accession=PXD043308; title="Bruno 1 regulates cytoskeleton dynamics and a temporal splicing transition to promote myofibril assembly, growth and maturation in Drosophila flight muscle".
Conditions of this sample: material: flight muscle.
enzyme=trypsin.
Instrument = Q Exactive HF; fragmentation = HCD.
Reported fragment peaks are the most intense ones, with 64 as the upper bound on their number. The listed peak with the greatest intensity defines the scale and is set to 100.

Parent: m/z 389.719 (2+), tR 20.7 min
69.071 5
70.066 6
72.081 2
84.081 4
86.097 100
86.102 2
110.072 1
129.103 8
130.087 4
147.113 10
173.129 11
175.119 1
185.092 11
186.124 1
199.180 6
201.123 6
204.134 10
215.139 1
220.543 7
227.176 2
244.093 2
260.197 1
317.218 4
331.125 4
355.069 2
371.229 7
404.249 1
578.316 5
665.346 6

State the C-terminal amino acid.
Lysine, symbol K.

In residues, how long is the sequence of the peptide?
8 amino acid residues.

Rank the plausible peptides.
* ISSSSIGK, probability 0.99

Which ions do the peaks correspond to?
immonium K-NH3 (84.081); immonium L/I (86.097); y1-H2O (129.103); y1-NH3 (130.087); y1 (147.113); a2 (173.129); y2-H2O (186.124); b2 (201.123); y2 (204.134); y3 (317.218); y4 (404.249); y6 (578.316); y7 (665.346)

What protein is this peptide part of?
Protein Obscurin (Obsc, A8DYP0), residues 1454 to 1461.

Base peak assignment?
What appears at m/z 86.097 is immonium L/I, namely the immonium ion of leucine or isoleucine.

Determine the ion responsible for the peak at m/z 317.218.
The ion observed at m/z 317.218 is y3. It represents the last 3 residues (IGK), charge 1+.

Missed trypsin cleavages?
None.